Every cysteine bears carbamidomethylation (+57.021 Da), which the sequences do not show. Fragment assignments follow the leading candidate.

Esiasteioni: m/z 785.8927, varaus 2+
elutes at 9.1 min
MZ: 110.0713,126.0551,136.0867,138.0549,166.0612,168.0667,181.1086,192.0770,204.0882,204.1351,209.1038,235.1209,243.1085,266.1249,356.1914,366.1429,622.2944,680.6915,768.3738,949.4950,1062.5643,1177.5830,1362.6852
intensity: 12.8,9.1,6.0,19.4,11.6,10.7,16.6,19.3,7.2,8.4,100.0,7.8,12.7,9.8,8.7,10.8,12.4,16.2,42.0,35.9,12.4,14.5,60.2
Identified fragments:
110.0713	imm(H)
181.1086	a2
209.1038	b2
266.1249	b3
622.2944	b6
949.4950	y9
1062.5643	y10
1177.5830	y11
1362.6852	y13
Rank 1: AHGQDLGTAGSCLRK
Match confidence: fairly confident
Mods: only the fixed ones | Molecular formula: C63H107N23O22S | Calculated mass: 1569.7682 Da | Precursor mass error: +1.7 ppm | Explained intensity: 59% | Backbone bonds with an ion: 5 of 14 | Species: Mus musculus | Stretches of unproven order: A1-H2, G7-K15

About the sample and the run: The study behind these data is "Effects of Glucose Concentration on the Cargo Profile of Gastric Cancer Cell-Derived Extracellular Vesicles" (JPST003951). The analysed material came from Mus musculus. EVs isolated from conditioned media of GAN-KP cells; proteins analysed by LC-MS/MS on a Q Exactive and searched against SwissProt Mus musculus. Sample details: strain: GAN-KP gastric cancer cells; material: extracellular vesicles from conditioned medium. The digest was prepared with trypsin. Data were collected on Q Exactive.